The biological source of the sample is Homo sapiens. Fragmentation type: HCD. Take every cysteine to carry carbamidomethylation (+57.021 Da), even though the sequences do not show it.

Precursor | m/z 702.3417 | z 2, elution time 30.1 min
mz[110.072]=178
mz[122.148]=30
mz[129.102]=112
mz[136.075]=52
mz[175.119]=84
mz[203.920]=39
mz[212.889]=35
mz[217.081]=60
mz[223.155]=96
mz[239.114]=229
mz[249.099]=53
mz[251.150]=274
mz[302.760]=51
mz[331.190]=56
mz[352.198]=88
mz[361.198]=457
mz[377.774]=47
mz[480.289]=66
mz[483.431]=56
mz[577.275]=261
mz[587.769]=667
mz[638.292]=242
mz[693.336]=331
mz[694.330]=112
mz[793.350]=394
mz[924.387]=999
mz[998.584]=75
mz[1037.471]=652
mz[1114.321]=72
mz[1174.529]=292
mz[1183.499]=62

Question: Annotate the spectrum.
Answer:
mz,ion
110.07,Imm-H
175.12,y_1
217.08,int. SE
223.16,int. HL-CO
239.11,int. TH
251.15,int. HL
352.20,int. THL
361.20,y_2
480.29,b_4
577.28,y_4
587.77,y_9^2
638.29,y_10^2
693.34,precursor-H2O^2
793.35,y_6
924.39,y_7
1037.47,y_8
1174.53,y_9

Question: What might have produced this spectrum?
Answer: KTHLMSESEWR, probability 99%

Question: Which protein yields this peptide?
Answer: Cyclin-dependent kinases regulatory subunit 1 (CKS1B, P61024), residues 34 to 44.